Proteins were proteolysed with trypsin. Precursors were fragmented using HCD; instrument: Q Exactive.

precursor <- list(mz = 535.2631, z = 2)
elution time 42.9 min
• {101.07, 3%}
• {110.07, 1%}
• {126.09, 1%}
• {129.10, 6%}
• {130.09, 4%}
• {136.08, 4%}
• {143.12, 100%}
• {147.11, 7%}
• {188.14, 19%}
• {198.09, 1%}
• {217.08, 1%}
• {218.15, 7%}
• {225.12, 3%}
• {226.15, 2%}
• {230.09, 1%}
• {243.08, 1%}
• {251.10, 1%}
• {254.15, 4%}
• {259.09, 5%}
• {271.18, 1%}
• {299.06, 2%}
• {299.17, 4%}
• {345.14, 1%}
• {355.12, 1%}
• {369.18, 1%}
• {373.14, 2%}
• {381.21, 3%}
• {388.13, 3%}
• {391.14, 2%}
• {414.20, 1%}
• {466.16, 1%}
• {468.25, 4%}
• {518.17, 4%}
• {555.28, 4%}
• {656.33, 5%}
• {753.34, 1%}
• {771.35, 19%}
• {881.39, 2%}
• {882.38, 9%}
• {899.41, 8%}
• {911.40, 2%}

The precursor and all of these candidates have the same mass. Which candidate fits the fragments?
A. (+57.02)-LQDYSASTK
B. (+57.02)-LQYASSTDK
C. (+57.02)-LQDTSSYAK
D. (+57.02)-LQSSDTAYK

C. The b and y ion matches total 6 for A, 4 for B, 10 for C and 5 for D.

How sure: fairly high
Annotated peaks: 147.11 y1; 218.15 y2; 381.21 y3; 468.25 y4; 555.28 y5; 656.33 y6; 771.35 y7; 899.41 y8; 299.17 b2; 414.20 b3; 129.10 y1-H2O; 130.09 y1-NH3; 753.34 y7-H2O; 881.39 y8-H2O; 882.38 y8-NH3; 143.12 a1; 271.18 a2; 217.08 int(DT); 251.10 int(SY); 345.14 int(QDT); 101.07 imm(Q); 136.08 imm(Y)